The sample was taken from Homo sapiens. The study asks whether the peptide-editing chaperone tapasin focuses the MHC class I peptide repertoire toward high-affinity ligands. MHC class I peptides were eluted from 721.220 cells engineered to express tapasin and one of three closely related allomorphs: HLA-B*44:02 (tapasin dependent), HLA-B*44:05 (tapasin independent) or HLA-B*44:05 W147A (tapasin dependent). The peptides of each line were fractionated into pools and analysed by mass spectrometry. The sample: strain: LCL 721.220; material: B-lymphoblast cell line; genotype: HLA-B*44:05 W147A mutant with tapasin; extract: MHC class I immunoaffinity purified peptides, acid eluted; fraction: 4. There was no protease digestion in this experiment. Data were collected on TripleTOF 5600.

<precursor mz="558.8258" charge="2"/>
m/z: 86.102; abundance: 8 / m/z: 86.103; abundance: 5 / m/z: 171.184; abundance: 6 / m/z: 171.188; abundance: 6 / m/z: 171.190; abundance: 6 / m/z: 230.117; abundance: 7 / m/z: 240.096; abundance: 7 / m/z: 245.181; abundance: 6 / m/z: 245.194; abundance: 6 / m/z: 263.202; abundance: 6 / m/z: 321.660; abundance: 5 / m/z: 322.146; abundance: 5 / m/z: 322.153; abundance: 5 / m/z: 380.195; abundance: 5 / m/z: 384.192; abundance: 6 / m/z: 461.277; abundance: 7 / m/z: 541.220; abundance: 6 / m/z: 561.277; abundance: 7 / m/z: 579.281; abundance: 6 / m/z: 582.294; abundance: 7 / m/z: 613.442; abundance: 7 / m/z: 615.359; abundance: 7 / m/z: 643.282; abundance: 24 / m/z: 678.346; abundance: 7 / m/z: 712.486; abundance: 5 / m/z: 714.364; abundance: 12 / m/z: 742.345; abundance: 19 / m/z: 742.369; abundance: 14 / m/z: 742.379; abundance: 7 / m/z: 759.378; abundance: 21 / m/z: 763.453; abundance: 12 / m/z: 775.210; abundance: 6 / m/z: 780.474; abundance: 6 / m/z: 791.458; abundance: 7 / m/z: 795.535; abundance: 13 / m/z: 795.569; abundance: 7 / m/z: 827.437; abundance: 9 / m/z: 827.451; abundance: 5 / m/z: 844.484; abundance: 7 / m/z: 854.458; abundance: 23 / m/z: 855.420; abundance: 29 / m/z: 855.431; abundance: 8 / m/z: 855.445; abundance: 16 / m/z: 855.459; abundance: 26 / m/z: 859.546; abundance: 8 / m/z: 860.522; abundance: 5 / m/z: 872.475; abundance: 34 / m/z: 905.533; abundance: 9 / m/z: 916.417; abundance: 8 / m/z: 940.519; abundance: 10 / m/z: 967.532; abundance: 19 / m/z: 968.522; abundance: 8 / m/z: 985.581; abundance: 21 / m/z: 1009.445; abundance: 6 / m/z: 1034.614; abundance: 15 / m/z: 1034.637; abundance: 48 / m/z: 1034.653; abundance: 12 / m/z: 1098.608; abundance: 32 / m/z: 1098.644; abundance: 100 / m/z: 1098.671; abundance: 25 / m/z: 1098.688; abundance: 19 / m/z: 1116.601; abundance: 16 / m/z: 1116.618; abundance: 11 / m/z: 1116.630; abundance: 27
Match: QEM(ox)VRVLLL (99%)
Calculated monoisotopic mass: 1115.6373 Da | Intensity explained: 29% | Source protein: 85/88 kDa calcium-independent phospholipase A2 (PLA2G6, O60733) | Location: 233-241 | Organism: Homo sapiens | Precursor neutral mass: 1115.637 Da | Order not shown by the fragments: Q1-E2, R5-V6
Fragment assignments: {"y2": 245.181, "y5": 613.442, "y6": 712.486, "y7": 859.546, "b6": 759.378, "b6 2+": 380.195, "b7": 872.475, "b8": 985.581, "b2-H2O": 240.096, "b5-NH3": 643.282, "b5-H2O 2+": 321.660, "b5-NH3 2+": 322.146, "b6-NH3": 742.345, "b7-H2O": 854.458, "b7-NH3": 855.445, "b8-H2O": 967.532, "b8-NH3": 968.522, "a2": 230.117, "a7": 844.484}